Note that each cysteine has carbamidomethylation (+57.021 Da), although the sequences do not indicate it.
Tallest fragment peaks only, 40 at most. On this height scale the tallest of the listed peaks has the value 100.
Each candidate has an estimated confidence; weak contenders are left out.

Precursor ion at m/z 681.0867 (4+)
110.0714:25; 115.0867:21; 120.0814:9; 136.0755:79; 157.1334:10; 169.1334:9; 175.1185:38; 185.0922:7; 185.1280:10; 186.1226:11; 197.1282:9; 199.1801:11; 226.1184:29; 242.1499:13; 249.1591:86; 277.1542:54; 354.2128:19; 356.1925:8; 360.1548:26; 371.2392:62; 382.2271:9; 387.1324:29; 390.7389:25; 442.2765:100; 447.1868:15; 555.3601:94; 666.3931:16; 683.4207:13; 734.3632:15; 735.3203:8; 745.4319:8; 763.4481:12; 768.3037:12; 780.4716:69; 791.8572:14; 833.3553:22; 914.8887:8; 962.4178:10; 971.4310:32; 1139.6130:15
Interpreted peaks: y4 at 442.2765; y5 at 555.3601; a2 at 249.1591; imm(Y) at 136.0755; y7 at 780.4716; y3 at 371.2392; b2 at 277.1542; y1 at 175.1185; b16++ at 971.4310; internal PQ at 226.1184; internal PFD at 360.1548; imm(H) at 110.0714; y7++ at 390.7389; y3-NH3 at 354.2128; y6-NH3 at 666.3931; internal SPFD at 447.1868; y10 at 1139.6130; b13++ at 791.8572; internal IQ at 242.1499; y6 at 683.4207; y7-NH3 at 763.4481; y3++ at 186.1226; internal IA-CO at 157.1334; b16-H2O++ at 962.4178; internal IA at 185.1280; internal PV at 197.1282; imm(F) at 120.0814; internal PV-CO at 169.1334; y7-NH3++ at 382.2271; internal IQN at 356.1925; internal SP at 185.0922
Potential peptides:
1. IYIQNVDHCNTHSPFDPQIAPVR	very likely
Mods: only the fixed ones
Precursor mass error: +1.8 ppm
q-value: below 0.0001
Measured neutral mass: 2720.318 Da

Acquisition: Proteolysis: trypsin. Setup: Q Exactive, HCD.